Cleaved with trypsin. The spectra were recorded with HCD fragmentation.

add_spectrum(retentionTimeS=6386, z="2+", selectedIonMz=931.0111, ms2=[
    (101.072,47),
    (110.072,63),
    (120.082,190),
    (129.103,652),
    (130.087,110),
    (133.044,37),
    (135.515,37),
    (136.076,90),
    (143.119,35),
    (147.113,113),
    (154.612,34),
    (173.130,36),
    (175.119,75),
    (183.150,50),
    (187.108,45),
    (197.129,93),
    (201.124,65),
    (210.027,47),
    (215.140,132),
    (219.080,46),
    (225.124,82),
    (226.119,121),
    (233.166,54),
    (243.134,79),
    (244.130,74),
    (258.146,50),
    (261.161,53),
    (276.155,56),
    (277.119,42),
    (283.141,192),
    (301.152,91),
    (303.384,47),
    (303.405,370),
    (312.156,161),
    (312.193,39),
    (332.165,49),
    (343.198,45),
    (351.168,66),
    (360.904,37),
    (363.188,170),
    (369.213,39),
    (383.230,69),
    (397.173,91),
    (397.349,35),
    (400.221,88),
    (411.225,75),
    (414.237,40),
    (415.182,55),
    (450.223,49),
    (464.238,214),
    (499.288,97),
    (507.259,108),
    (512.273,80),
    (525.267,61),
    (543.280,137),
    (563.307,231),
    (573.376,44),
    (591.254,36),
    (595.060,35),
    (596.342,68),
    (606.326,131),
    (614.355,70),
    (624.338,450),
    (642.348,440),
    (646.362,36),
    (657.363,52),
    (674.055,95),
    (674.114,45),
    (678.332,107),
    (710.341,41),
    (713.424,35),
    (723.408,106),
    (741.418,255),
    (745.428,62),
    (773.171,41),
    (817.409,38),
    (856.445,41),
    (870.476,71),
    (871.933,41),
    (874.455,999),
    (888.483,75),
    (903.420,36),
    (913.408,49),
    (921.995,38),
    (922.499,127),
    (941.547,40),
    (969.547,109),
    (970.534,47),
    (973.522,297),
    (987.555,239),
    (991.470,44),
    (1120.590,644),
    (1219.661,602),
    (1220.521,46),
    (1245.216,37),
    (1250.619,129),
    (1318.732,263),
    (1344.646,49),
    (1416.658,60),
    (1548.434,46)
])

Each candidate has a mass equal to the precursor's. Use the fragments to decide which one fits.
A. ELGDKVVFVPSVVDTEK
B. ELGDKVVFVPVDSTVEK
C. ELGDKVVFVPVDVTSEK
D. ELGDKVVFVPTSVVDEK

Result: C, ELGDKVVFVPVDVTSEK. Matched b and y ion counts: 14 for A, 16 for B, 18 for C and 14 for D.

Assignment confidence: 90%
Ion assignments: {"y8": 874.455, "y1-18": 129.103, "y10": 1120.590, "y11": 1219.661, "b6-18": 624.338, "b6": 642.348, "y9": 973.522, "y12": 1318.732, "b7": 741.418, "b9": 987.555, "y5": 563.307, "y4": 464.238, "imm(F)": 120.082, "y3": 363.188, "internal PVD": 312.156, "b5": 543.280, "a2": 215.140, "precursor-17(2+)": 922.499, "y1": 147.113, "y1-17": 130.087, "b9-18": 969.547, "y6": 678.332, "b7-18": 723.408, "internal VP": 197.129, "b4-18": 397.173, "internal GDK": 301.152, "internal GDKV": 400.221, "b2-18": 225.124, "internal PVDVT": 512.273, "b2": 243.134, "b8": 888.483, "internal VPVD": 411.225, "internal DK": 244.130, "b8-18": 870.476, "a6": 614.355, "internal VT": 201.124, "b5-18": 525.267, "y2": 276.155, "b4": 415.182, "y2-18": 258.146, "b9-17": 970.534, "internal DKV": 343.198, "y8-18": 856.445, "internal LGDK": 414.237, "precursor-18(2+)": 921.995, "internal VT-28": 173.130, "a7": 713.424}